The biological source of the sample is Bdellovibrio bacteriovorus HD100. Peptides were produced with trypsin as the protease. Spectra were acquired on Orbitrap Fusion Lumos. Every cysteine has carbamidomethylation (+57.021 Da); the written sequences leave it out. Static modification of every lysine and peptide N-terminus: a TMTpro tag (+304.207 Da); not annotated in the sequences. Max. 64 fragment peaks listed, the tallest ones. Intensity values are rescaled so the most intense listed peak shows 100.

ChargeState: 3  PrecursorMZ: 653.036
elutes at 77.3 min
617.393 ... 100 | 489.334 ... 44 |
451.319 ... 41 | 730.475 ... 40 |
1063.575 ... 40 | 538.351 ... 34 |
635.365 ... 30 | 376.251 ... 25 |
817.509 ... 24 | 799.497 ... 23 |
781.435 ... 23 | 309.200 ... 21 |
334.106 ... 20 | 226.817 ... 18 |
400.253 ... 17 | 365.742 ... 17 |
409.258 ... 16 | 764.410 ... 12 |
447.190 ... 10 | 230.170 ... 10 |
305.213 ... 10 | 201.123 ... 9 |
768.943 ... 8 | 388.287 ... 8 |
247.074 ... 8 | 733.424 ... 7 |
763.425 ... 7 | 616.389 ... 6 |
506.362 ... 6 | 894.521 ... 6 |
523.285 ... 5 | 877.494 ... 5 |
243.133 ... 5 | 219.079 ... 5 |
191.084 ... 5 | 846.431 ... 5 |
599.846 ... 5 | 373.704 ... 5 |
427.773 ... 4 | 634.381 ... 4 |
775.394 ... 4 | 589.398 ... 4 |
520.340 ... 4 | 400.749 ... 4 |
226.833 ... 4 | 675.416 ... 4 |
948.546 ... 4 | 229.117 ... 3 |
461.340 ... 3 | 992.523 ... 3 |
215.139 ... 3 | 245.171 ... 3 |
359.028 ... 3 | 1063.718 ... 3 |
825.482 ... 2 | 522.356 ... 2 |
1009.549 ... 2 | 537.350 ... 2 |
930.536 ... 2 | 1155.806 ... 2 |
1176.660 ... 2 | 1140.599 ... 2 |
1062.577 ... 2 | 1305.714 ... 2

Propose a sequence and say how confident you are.
ALQLSMDLENSK, confident

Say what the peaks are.
191.08	int SM-CO
201.12	int LS
215.14	int LE-CO
219.08	int SM
229.12	int DL
243.13	int LE
247.07	int MD
305.21	cleaved tag
334.11	int SMD
376.25	b1
447.19	int LSMD
451.32	y1
461.34	a2
489.33	b2
520.34	y2-H2O
538.35	y2
589.40	a3
617.39	b3
634.38	y3-H2O
635.37	y3-NH3
730.48	b4
763.43	y4-H2O
764.41	y4-NH3
781.44	y4
799.50	b5-H2O
817.51	b5
877.49	y5-NH3
894.52	y5
930.54	b6-H2O
948.55	b6
992.52	y6-NH3
1009.55	y6
1063.58	b7
1176.66	b8

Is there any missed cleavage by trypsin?
Zero missed sites.

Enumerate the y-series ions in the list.
y1, y2, y4, y5 and y6.